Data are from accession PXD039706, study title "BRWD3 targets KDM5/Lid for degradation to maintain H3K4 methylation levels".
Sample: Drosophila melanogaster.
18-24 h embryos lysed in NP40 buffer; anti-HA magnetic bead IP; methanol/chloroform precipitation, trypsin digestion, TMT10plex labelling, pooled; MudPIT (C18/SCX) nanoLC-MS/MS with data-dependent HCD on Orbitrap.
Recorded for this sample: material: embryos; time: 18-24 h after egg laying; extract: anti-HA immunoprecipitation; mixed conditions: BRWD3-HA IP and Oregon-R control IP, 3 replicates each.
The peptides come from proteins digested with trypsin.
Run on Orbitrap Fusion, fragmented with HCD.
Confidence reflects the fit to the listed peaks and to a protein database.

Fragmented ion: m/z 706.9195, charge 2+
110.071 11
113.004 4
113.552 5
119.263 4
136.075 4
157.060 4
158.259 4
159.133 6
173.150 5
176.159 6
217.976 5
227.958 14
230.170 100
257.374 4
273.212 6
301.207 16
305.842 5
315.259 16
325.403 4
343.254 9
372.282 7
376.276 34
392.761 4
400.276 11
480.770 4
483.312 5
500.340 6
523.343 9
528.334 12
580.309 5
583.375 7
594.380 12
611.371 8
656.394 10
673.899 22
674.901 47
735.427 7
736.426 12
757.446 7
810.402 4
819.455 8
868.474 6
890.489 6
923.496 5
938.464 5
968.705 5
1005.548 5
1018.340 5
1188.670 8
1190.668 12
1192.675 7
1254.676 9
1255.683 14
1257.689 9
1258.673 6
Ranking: {"[TMT6plex]-AVQQYAFK[TMT6plex]": "almost certain"}
Elemental formula: C61[13C]8H107N13[15N]2O16; Monoisotopic mass: 1411.8229 Da; Explained intensity: 44%; Bonds covered: 7 of 7; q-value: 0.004; Protein match: Dynactin subunit 1 (DCTN1-p150, P13496); Cleavage: one end was not made by the enzyme; Order taken from the database: none
Fragment matches: 376.276: y1 | 523.343: y2 | 594.380: y3 | 757.446: y4 | 301.207: b1 | 400.276: b2 | 528.334: b3 | 656.394: b4 | 819.455: b5 | 890.489: b6 | 868.474: y5-17 | 273.212: a1 | 372.282: a2 | 500.340: a3 | 136.075: Imm-Y | 230.170: tag ion